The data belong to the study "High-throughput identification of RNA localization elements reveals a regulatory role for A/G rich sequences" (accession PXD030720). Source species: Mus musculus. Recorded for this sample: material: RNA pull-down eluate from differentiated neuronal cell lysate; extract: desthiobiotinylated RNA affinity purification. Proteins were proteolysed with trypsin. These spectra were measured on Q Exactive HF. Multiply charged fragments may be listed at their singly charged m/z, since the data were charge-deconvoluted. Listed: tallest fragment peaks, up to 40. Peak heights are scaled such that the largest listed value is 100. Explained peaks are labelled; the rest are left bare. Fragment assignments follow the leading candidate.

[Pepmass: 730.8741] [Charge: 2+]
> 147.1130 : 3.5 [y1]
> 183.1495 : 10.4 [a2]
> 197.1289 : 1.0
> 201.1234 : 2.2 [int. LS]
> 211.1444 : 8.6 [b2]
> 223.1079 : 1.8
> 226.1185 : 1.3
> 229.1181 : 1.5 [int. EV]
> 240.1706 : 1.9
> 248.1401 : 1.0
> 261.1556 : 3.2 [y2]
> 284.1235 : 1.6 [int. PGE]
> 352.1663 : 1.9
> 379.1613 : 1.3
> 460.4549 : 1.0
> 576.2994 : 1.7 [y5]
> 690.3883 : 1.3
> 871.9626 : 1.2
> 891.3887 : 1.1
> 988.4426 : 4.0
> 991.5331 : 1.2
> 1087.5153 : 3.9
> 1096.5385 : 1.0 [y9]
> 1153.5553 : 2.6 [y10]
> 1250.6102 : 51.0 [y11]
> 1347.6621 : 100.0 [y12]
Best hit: IPPGEMFLSEVNK
Confidence in the match: 99%
Other candidates: none
Modifications: none
Mass error: -3.0 ppm
Share of listed intensity explained: 89%
Backbone bonds with an ion: 7 of 12
Taxon: Mus musculus
Neutral mass: 1459.734 Da
Residues whose order the peaks leave open: E5-L8, S9-V11